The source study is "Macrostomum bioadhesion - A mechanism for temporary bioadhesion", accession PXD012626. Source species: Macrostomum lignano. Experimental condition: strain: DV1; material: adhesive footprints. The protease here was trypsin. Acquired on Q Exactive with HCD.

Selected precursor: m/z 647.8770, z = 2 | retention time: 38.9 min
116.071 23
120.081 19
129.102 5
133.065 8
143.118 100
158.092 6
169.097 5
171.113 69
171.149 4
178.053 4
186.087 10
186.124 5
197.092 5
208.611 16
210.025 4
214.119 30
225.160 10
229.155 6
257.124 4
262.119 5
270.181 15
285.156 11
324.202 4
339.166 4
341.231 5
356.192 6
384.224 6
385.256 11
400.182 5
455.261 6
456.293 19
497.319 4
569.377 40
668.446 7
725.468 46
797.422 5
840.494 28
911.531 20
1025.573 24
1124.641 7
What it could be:
- AVVNADGVLARLP	99%
PTMs: none | Molecular formula: C57H99N17O17 | Monoisotopic mass: 1293.7405 Da | Share of listed intensity explained: 82% | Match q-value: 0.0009 | Precursor neutral mass: 1293.739 Da
Peak annotations: y1 116.071, y2 229.155, y3 385.256, y4 456.293, y5 569.377, y6 668.446, y7 725.468, y8 840.494, y9 911.531, y10 1025.573, y11 1124.641, b2 171.113, b3 270.181, b4 384.224, b5 455.261, a2 143.118, internal NA-CO 158.092, internal NA 186.087, internal VN-CO 186.124, internal VN 214.119, internal VNA 285.156, internal LAR 341.231, internal VNAD 400.182